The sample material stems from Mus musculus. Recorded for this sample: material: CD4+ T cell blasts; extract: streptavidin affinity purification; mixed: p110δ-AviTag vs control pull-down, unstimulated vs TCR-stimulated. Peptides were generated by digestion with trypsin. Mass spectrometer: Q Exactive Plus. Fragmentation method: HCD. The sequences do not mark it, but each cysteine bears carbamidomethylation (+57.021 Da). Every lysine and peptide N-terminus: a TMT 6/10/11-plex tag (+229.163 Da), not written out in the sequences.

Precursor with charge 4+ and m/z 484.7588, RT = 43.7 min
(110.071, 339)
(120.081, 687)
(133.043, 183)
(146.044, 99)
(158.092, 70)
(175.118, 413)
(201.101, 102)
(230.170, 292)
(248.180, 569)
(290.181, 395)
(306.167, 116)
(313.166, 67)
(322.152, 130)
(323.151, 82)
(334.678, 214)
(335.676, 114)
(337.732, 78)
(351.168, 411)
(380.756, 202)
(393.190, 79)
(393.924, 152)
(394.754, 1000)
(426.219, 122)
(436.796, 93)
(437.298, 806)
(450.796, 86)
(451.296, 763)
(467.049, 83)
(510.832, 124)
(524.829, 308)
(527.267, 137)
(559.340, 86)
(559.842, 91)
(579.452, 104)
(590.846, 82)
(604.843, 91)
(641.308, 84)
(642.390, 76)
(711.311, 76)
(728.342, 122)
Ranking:
#1 KSNIFCSNTNHR (very strong)
Mods: only the fixed ones
Molecular formula: C76[13C]8H136N24[15N]2O24S
Calculated monoisotopic mass: 1935.0151 Da
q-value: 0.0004
Peak assignments:
| m/z | ion |
|---|---|
| 110.071 | imm H |
| 120.081 | imm F |
| 133.043 | imm C(cam) |
| 158.092 | y1-NH3 |
| 175.118 | y1 |
| 230.170 | cleaved tag |
| 337.732 | b2^2 |
| 394.754 | b3^2 |
| 426.219 | y3 |
| 451.296 | b4^2 |
| 524.829 | b5^2 |
| 527.267 | y4 |
| 604.843 | b6^2 |
| 641.308 | y5 |
| 711.311 | y6-NH3 |
| 728.342 | y6 |